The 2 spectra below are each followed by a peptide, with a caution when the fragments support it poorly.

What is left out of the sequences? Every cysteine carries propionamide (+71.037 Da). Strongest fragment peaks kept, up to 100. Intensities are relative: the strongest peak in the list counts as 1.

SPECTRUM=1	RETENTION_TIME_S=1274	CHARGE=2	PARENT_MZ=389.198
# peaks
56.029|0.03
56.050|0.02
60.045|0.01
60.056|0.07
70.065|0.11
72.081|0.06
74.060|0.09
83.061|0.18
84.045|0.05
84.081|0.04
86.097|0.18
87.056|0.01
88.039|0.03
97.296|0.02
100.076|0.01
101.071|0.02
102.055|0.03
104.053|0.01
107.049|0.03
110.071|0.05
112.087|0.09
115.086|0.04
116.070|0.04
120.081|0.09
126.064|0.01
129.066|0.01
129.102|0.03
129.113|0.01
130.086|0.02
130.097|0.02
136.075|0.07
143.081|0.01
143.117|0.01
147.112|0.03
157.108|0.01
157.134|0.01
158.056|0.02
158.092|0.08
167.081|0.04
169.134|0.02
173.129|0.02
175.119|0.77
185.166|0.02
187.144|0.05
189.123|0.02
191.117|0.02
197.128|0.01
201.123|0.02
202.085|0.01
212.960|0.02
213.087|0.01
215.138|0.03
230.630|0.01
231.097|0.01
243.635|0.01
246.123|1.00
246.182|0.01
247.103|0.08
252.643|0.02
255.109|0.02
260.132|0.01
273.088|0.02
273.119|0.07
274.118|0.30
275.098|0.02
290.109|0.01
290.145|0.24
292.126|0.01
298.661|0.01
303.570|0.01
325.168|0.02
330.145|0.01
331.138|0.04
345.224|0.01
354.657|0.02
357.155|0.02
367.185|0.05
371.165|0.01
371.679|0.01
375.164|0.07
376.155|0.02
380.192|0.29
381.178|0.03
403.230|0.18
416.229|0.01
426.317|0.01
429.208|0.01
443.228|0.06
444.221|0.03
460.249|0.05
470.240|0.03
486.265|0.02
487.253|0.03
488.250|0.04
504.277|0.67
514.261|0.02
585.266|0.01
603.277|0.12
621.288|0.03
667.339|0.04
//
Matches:
- AMATLDR, 55%
- something unlisted, 45%
Fragment assignments:
175.119: y1
290.145: y2
403.230: y3
504.277: y4
252.643: y4^2+
274.118: b3
375.164: b4
488.250: b5
603.277: b6
157.108: y1-H2O
158.092: y1-NH3
273.119: y2-NH3
486.265: y4-H2O
487.253: y4-NH3
243.635: y4-H2O^2+
357.155: b4-H2O
470.240: b5-H2O
585.266: b6-H2O
246.123: a3
380.192: precursor-H2O^2+
187.144: int TL-CO
197.128: int TL-H2O
215.138: int TL
74.060: immonium T
86.097: immonium L/I
88.039: immonium D
104.053: immonium M
112.087: immonium R-NH3
129.113: immonium R

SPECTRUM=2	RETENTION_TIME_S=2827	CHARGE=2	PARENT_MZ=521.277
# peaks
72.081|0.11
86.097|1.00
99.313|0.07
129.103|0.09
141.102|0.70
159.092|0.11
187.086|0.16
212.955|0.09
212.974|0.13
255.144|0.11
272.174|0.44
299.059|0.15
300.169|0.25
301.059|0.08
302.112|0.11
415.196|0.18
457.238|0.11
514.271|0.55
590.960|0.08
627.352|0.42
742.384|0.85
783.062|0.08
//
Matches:
- IWDIGGQPR, 70%
- LWDIGGQPR, 30%
Leucine and isoleucine cannot be told apart here.
Fragment assignments (top candidate):
272.174: y2
514.271: y5
627.352: y6
742.384: y7
300.169: b2
415.196: b3
255.144: y2-NH3
302.112: int WD
86.097: immonium L/I
159.092: immonium W

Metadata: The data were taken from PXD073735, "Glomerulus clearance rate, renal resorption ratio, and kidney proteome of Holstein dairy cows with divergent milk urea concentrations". Sampled organism(s): Bos taurus. The sample: strain: German Holstein; material: kidney cortex and medulla; medium: total mixed ration, 15% crude protein. Proteolytic enzyme: trypsin. MS/MS acquired on Q Exactive HF.